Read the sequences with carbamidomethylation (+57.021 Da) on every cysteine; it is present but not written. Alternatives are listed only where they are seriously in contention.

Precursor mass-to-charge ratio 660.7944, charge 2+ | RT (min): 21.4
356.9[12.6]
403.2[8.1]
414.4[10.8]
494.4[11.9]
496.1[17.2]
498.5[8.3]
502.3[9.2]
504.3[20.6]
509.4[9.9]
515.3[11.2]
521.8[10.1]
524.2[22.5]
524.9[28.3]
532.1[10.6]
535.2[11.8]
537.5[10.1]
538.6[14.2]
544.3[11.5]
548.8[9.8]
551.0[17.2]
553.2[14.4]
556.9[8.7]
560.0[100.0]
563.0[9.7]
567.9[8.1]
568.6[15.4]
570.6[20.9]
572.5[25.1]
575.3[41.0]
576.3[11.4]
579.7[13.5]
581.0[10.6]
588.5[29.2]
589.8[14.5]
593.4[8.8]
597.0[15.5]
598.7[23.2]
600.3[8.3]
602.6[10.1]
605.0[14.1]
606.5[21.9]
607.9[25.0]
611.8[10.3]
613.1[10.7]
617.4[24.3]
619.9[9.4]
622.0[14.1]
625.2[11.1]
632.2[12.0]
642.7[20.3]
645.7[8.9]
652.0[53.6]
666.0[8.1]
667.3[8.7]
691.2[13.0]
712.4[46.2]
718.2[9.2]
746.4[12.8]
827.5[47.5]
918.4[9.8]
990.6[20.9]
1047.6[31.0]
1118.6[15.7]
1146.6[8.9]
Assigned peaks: y3 = 403.2; y4 = 504.3; y5 = 575.3; y6 = 712.4; y6^2+ = 356.9; y7 = 827.5; y7^2+ = 414.4; y8 = 990.6; y9 = 1047.6; y10 = 1118.6; y10^2+ = 560.0; y11^2+ = 617.4; b7 = 746.4; b9 = 918.4; prec-18^2+ = 652.0; y5 M+1 = 576.3
Interpretation: SDAGYDHATVER (0.99)
Intensity explained: 42%
Backbone bonds with an ion: 9 of 11
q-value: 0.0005
Neutral mass: 1319.574 Da
Order taken from the database: V10-R12

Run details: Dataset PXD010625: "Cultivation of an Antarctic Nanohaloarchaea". Sample conditions: run type: fraction series; organism: Candidatus Nanohaloarchaeum antarcticus with Halorubrum lacusprofundi (enrichment co-culture); material: cells (whole cell protein extract); extract: SDS-PAGE gel slice, in-gel trypsin digest; fraction: gel slice 175-315 kDa. Proteins were cut into peptides with trypsin. Measured on Orbitrap Fusion Lumos. MS2 resolution: low (0.5 m/z tolerance).